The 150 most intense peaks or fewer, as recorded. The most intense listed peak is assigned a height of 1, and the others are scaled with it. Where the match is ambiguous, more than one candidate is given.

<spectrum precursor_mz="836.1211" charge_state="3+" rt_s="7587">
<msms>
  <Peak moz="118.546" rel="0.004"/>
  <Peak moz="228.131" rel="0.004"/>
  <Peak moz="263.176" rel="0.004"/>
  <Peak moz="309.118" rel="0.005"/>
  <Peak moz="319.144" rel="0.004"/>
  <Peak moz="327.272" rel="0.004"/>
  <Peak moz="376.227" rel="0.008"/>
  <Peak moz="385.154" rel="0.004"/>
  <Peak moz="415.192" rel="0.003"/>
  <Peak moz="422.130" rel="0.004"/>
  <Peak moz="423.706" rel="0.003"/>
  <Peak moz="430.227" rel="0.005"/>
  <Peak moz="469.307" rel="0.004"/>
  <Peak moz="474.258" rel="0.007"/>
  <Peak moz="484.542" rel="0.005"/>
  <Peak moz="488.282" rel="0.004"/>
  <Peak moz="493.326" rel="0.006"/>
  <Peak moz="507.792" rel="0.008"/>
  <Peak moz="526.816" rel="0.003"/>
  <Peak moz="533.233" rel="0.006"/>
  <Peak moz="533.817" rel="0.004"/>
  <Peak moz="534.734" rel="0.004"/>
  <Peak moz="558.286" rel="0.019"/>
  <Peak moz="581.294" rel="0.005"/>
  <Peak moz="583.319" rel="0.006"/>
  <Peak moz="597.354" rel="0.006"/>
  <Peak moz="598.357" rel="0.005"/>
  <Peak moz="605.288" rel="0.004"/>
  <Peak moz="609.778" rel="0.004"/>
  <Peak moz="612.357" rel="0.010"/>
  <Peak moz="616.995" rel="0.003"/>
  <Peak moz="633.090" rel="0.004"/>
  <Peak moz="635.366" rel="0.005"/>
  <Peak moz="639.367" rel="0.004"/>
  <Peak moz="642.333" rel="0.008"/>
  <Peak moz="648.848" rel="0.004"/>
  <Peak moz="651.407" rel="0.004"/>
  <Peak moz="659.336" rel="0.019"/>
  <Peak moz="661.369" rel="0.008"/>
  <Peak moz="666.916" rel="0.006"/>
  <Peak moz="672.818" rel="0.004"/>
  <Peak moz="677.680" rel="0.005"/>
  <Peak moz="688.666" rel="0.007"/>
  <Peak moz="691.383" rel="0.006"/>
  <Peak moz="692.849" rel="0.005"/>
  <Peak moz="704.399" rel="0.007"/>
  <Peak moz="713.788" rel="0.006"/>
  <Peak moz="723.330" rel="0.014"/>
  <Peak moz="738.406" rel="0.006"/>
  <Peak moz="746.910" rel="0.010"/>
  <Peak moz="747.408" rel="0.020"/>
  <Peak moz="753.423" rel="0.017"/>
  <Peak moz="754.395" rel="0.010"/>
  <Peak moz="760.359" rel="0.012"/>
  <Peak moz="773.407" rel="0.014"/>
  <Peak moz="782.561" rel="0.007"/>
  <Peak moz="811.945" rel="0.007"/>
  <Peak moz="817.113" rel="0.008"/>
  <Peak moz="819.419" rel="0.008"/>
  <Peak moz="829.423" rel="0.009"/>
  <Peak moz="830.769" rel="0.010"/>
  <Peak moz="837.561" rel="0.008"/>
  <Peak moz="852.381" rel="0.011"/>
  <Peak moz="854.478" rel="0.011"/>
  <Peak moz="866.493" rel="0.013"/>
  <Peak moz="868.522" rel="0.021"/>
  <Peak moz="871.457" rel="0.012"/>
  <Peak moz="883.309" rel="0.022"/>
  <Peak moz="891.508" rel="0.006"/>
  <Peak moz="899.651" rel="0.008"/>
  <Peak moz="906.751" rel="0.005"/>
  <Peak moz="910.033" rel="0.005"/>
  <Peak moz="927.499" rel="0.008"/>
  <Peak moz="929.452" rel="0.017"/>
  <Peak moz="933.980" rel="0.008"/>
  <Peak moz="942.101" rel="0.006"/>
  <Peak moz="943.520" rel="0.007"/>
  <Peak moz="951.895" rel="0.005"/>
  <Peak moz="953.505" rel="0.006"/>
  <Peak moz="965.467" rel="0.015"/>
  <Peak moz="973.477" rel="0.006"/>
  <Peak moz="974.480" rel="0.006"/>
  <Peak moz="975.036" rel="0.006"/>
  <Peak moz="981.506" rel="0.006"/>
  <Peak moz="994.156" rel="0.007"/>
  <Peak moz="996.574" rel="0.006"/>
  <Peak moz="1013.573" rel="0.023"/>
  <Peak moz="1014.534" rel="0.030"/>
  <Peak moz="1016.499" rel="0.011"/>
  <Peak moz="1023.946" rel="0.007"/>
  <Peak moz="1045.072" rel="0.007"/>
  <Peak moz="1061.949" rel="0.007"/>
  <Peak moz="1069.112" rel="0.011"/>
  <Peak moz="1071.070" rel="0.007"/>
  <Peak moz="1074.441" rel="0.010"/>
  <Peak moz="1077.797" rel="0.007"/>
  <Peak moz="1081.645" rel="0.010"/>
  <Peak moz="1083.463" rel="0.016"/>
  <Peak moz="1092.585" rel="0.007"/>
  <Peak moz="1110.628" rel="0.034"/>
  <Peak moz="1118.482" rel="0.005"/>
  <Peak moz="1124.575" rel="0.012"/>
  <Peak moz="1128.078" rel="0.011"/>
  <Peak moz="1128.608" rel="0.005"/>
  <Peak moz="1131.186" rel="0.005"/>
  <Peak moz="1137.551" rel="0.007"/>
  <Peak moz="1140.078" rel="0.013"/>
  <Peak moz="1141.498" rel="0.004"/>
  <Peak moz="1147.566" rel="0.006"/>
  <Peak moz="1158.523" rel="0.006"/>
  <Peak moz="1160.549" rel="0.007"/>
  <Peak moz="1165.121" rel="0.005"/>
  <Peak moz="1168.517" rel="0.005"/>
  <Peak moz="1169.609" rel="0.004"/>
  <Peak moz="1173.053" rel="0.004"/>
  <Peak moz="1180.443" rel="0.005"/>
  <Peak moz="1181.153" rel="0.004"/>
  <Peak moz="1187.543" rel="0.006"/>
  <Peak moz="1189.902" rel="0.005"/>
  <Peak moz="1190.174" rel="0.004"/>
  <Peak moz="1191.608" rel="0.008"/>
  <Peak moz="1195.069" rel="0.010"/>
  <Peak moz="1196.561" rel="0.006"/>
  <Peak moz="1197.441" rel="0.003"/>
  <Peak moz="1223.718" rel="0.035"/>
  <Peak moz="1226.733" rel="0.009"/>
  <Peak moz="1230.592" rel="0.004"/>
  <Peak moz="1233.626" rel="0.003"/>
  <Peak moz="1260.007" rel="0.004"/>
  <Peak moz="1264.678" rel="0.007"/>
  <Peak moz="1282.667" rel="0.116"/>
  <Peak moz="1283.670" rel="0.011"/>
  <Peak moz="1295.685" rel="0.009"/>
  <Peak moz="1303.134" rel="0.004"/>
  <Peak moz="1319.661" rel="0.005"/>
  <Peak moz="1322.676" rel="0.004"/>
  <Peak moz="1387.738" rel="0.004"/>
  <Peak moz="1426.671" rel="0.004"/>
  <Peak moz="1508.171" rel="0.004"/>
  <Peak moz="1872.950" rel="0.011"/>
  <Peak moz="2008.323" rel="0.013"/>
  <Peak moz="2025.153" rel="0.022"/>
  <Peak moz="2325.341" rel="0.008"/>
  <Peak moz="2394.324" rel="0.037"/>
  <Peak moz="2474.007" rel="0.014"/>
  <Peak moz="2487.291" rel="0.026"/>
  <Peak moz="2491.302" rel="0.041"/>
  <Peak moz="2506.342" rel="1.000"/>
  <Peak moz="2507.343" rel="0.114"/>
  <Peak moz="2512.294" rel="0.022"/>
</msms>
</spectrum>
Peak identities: y5 = 558.286 | y6 +T = 659.336 | y13 = 1282.667 | y15++ +PL = 746.910 | b5 = 583.319 | b7 +LG = 753.423 | b8 +I = 866.493 | b9 +F = 1013.573 | b10 +P = 1110.628 | b11 +L = 1223.718 | b11++ = 612.357 | y7-H2O = 754.395 | y19-NH3++ = 953.505 | b15-H2O++ = 773.407 | y15++ isotope = 747.408 | y13 isotope = 1283.670
Sequences that fit:
1) ERPISLGIFPLPAGDGLLTPDAQK selected as M+1: 90%
Modifications: none
Source protein: C-Jun-amino-terminal kinase-interacting protein 4 (SPAG9, O60271)
Precursor neutral mass: 2505.341 Da (M+1 peak)
Residues the ladder does not order: E1-S5, L6-G7, P12-L18, P20-K24

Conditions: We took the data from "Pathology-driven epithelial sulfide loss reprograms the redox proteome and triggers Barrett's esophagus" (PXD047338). The analysed material came from Homo sapiens. Experimental condition: material: esophageal biopsy. Protease for the digest: trypsin. Acquisition instrument: timsTOF Pro 2.